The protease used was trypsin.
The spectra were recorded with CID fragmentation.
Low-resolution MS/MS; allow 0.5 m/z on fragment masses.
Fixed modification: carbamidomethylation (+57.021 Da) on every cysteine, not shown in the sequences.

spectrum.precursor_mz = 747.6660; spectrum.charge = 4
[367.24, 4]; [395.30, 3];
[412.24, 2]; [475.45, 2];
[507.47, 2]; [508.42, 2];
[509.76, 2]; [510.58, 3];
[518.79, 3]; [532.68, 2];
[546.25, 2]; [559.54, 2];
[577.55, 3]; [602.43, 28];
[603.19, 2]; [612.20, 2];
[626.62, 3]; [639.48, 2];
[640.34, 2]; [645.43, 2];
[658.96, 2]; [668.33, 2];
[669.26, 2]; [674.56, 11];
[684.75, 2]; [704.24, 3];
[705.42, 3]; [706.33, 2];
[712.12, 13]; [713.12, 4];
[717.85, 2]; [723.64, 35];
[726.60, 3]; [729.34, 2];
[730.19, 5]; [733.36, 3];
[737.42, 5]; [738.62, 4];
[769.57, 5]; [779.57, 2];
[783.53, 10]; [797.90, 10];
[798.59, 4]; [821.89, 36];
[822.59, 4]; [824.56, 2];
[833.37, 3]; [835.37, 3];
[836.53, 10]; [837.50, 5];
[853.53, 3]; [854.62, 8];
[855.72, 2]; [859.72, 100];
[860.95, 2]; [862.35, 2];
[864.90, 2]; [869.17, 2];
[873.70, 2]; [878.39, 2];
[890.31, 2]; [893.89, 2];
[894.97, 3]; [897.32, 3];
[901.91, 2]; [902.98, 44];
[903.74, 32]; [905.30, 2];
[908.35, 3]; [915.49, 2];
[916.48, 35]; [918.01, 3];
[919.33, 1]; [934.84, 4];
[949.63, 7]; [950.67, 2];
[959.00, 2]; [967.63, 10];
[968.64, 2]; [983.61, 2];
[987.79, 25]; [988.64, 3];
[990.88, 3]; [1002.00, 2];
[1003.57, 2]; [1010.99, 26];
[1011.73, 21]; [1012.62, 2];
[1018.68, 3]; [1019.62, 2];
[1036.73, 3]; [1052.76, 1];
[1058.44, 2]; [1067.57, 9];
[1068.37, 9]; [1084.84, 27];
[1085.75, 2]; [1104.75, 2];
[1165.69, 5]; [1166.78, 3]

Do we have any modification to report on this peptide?
Yes, the peptide is modified: a heavy SILAC label on K18 and a heavy SILAC label on K28.

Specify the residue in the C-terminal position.
K, that is, lysine.

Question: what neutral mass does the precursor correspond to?
Computed: 2986.635 Da. Method: (m/z − 1.00728) × 4.

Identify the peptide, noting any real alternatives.
QLGIIDDVISEPLGGAHK(+8.01)DIEQQALAIK(+8.01)
Certainty: firm, 99%

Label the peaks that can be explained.
y(17)^3 (602.43), y(19)^3 (674.56), y(20)^3 (712.12), y(14)^2 (769.57), y(7) (779.57), y(22)^3 (783.53), y(15)^2 (797.90), y(23)^3 (821.89), b(8)-H2O (836.53), y(16)^2 or b(8) (854.62), y(24)^3 (859.72), y(17)^2 (902.98), y(26)^3 (916.48), b(9)-H2O (949.63), b(9)-H2O iso1 (950.67), b(9) or y(18)^2 (967.63), y(19)^2 (1010.99), y(20)^2 (1067.57)

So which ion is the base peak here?
The annotation at m/z 859.72 is y(24)^3, which stands for the last 24 residues (IDDVISEPLGGAHKDIEQQALAIK), charge 3+.

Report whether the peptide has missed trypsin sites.
Missed cleavages: none.

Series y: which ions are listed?
y7, y14, y15, y17, y19, y20, y22, y23, y24 and y26.